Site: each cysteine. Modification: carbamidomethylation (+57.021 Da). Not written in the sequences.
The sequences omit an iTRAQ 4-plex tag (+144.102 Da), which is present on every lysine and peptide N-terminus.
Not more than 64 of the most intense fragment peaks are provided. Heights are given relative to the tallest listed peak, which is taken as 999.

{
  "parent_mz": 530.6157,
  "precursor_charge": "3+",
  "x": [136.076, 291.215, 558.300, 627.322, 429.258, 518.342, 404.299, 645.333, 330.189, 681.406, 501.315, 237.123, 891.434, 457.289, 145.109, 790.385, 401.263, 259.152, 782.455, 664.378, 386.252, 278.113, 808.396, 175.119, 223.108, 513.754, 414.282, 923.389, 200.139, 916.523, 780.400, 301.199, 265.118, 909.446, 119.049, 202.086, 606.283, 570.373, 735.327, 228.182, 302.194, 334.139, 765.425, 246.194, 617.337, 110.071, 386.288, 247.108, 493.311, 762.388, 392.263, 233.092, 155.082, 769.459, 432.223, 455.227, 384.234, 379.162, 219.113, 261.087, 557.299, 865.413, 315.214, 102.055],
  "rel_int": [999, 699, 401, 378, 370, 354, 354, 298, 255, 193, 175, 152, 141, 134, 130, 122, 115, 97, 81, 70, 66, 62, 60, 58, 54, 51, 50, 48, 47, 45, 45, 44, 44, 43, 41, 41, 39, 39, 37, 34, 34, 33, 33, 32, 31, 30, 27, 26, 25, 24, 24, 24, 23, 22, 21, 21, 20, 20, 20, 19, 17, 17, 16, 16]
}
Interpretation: NAVESYTYNIK
Certainty: very strong, 99%
Calculated monoisotopic mass: 1588.8341 Da
Error: -5.5 ppm
Intensity explained: 83%
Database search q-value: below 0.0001
Measured neutral mass: 1588.825 Da
Residues the ladder does not order: none
Peaks accounted for: 102.055 imm. E; 136.076 imm. Y; 145.109 cleaved tag; 237.123 YT-CO internal; 247.108 YT-H2O internal; 259.152 b1+; 265.118 YT internal; 278.113 YN internal; 291.215 y1+; 302.194 a2+; 330.189 b2+; 379.162 TYN internal; 386.288 y2-H2O+; 401.263 a3+; 404.299 y2+; 429.258 b3+; 501.315 y3-NH3+; 518.342 y3+; 558.300 b4+; 617.337 a5+; 627.322 b5-H2O+; 645.333 b5+; 664.378 y4-NH3+; 681.406 y4+; 765.425 y5-NH3+; 780.400 a6+; 782.455 y5+; 790.385 b6-H2O+; 808.396 b6+; 891.434 b7-H2O+; 909.446 b7+

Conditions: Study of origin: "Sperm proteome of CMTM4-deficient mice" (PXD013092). The sample was taken from Mus musculus. The sample: material: sperm; itraq mix: Cmtm4 knockout and wild type. Peptides were produced with trypsin as the protease. Data acquired on Q Exactive.